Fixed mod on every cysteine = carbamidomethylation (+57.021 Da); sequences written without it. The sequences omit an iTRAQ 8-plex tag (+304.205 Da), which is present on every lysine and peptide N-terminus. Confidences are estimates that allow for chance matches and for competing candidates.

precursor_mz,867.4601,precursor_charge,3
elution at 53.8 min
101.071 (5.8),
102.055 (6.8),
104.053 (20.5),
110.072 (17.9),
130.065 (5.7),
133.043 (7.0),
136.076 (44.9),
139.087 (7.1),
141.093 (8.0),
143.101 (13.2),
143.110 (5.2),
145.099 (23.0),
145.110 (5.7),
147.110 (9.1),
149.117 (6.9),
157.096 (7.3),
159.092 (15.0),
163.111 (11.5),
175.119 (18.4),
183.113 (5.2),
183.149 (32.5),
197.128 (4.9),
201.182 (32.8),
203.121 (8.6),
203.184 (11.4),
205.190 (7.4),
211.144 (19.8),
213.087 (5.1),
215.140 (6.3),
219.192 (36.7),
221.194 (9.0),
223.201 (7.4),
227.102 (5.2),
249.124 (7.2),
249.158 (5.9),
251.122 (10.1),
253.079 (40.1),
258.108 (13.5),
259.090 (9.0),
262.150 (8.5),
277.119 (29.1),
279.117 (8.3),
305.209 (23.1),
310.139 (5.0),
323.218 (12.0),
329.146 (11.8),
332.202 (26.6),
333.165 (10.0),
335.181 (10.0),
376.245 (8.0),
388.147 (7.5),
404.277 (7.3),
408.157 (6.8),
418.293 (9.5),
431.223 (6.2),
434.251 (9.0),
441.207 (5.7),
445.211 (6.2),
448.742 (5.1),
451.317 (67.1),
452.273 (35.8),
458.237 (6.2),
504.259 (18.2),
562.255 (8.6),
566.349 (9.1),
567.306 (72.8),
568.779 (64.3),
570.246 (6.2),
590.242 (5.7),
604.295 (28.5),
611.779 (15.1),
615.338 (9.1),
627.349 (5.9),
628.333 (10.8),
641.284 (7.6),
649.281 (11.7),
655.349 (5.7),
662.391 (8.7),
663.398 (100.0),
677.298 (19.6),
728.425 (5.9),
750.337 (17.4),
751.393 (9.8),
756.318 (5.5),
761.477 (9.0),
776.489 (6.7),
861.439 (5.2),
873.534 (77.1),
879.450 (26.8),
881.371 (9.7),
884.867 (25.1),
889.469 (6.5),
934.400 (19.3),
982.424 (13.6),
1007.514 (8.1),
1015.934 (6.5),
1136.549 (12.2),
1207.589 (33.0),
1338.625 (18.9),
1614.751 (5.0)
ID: FDPSQQEAMFELPLPDK (99%)
Precursor error: +5.0 ppm; Share of listed intensity explained: 37%; Backbone bonds with an ion: 14 of 16; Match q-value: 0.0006; Order not shown by the fragments: P3-S4, F10-E11
Labelled peaks:
* 101.071 = immonium Q
* 102.055 = immonium E
* 104.053 = immonium M
* 329.146 = internal QEA
* 332.202 = y3(2+)
* 408.157 = internal MFE
* 441.207 = internal PSQQ
* 451.317 = y1
* 452.273 = b1
* 566.349 = y2
* 567.306 = b2
* 641.284 = internal PSQQEA
* 663.398 = y3
* 751.393 = b4
* 776.489 = y4
* 861.439 = prec-H2O(3+)
* 873.534 = y5
* 879.450 = b5
* 1007.514 = b6
* 1136.549 = b7
* 1207.589 = b8
* 1338.625 = b9
* 1614.751 = b11

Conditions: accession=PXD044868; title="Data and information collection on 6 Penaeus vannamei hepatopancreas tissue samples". The sample under study is from Penaeus vannamei. Enzyme: trypsin. The experiment used Q Exactive HF as its mass spectrometer.